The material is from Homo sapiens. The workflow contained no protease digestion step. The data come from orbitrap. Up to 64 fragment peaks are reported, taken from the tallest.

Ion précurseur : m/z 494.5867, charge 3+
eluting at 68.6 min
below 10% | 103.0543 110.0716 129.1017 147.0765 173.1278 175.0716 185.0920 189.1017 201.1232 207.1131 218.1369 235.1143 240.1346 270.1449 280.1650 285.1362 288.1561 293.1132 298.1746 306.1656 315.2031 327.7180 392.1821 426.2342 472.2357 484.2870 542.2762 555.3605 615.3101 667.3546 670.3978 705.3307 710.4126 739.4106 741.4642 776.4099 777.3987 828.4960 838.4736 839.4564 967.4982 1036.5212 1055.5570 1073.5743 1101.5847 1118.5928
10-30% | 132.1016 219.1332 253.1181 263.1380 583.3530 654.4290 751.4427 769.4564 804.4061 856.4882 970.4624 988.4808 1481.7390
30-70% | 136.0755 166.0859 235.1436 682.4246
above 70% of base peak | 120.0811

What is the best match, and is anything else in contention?
VYEKFHPSIQSF
Reliability: 0.99
Alternative assignments: none

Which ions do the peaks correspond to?
110.0716 imm H | 120.0811 imm F | 136.0755 imm Y | 166.0859 y1 | 173.1278 internal-SI-CO | 185.0920 internal-PS | 201.1232 internal-SI | 235.1436 a2 | 253.1181 y2 | 263.1380 b2 | 280.1650 internal-PSI-H2O | 285.1362 internal-FH | 293.1132 internal-YE | 298.1746 internal-PSI | 392.1821 b3 | 426.2342 internal-PSIQ | 542.2762 b9-H2O 2+ | 615.3101 b10 2+ | 667.3546 b5 | 776.4099 a6 | 804.4061 b6 | 970.4624 b8-H2O | 988.4808 b8 | 1073.5743 a9 | 1101.5847 b9 | 1481.7390 parent
Further peaks fit a co-eluting peptide: LVRDVVSSL [z=2] - 132.1016 y1 | 219.1332 y2 | 306.1656 y3 | 484.2870 b4 | 583.3530 b5 | 682.4246 b6 | 769.4564 b7 | 856.4882 b8